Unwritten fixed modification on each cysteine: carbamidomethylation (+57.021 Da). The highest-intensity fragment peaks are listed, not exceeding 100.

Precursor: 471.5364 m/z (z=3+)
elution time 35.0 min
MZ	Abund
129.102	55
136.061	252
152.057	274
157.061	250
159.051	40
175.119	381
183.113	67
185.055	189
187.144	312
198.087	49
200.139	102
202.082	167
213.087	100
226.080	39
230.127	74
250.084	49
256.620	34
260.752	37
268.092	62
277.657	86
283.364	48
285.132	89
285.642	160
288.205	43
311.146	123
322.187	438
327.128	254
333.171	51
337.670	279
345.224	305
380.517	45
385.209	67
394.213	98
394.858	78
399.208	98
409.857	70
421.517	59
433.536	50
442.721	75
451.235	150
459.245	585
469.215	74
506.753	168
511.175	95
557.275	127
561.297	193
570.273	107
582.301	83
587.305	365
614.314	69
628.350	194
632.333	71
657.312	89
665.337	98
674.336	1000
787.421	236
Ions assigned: 175.119 (y1); 185.055 (b2-NH3); 202.082 (b2); 230.127 (y3++); 285.132 (internal HF); 285.642 (y4-NH3++); 322.187 (y2); 337.670 (y5++); 385.209 (y6-H2O++); 394.213 (y6++); 442.721 (y7-NH3++); 451.235 (y7++); 459.245 (y3); 506.753 (y8-H2O++); 557.275 (y9-H3PO4++); 570.273 (y4-NH3); 587.305 (y4); 657.312 (y5-NH3); 674.336 (y5); 787.421 (y6)
Suggested sequence: SNT[+79.9663]ENLSQHFR
Match probability: 99%
Lower-ranked matches: none close
Chemical formula: C55H86N19O23P; Intensity explained: 55%; Source protein: LIM domain and actin-binding protein 1 (LIMA1, Q9UHB6); Protein's organism: Homo sapiens; Measured neutral mass: 1411.587 Da; Order not shown by the fragments: S1-N2, T3-E4

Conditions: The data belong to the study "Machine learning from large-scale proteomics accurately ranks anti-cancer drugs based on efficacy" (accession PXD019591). Sample from Homo sapiens. Experimental condition: material: cancer cell line. Proteolysis was carried out with trypsin. Tandem mass spectra were obtained on Q Exactive Plus.